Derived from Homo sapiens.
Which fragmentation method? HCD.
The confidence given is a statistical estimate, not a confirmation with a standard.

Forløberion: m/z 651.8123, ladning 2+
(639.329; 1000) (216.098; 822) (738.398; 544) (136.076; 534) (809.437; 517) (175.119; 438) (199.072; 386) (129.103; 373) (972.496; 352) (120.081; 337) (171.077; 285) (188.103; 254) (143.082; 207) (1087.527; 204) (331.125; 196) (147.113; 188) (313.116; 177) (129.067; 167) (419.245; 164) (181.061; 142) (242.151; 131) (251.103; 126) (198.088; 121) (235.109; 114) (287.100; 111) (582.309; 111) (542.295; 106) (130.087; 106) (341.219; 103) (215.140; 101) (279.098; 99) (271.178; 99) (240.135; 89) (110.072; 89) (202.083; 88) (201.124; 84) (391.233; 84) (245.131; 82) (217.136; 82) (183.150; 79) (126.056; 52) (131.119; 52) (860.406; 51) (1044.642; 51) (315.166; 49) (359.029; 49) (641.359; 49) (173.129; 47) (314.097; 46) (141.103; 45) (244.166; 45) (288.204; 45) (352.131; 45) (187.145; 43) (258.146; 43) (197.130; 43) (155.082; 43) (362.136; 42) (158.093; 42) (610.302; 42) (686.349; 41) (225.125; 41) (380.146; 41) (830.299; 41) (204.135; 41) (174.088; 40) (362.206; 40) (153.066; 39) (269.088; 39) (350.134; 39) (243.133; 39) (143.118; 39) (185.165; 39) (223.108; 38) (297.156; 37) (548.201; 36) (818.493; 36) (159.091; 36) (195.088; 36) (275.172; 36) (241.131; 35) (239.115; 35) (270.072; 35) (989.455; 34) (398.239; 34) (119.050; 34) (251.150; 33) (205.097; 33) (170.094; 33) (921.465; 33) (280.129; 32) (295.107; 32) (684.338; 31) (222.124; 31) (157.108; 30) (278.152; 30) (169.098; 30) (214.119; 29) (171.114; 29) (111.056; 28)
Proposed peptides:
1. NTDYAVGYMLR, probability 0.99
Elemental formula: C57H87N15O18S | Monoisotopic mass: 1301.6074 Da | Precursor error: +2.0 ppm | Protein match: Chitinase-3-like protein 1 (CHI3L1, P36222) | Residues: 236-246 | Species: Homo sapiens | Precursor neutral mass: 1301.610 Da | Order not fixed by the main ion series: N1-T2
Assignments:
y(1)+ +R 175.119
y(2)+ +L 288.204
y(3)+ +M 419.245
y(4)+ +Y 582.309
y(5)+ +G 639.329
y(6)+ +V 738.398
y(7)+ +A 809.437
y(8)+ +Y 972.496
y(9)+ +D 1087.527
b(2)+ +NT 216.098
b(3)+ +D 331.125
y(1)-H2O+ 157.108
y(1)-NH3+ 158.093
y(2)-NH3+ 271.178
b(2)-H2O+ 198.088
b(2)-NH3+ 199.072
b(3)-H2O+ 313.116
b(3)-NH3+ 314.097
b(5)-NH3+ 548.201
a(2)+ 188.103
internal AV-CO 143.118
internal AV 171.114
internal ML-CO 217.136
internal YA 235.109
internal ML 245.131
internal DY-CO 251.103
internal DY 279.098
internal DYA 350.134
internal GYM 352.131
internal TDY-H2O 362.136
internal TDY 380.146
imm Y 136.076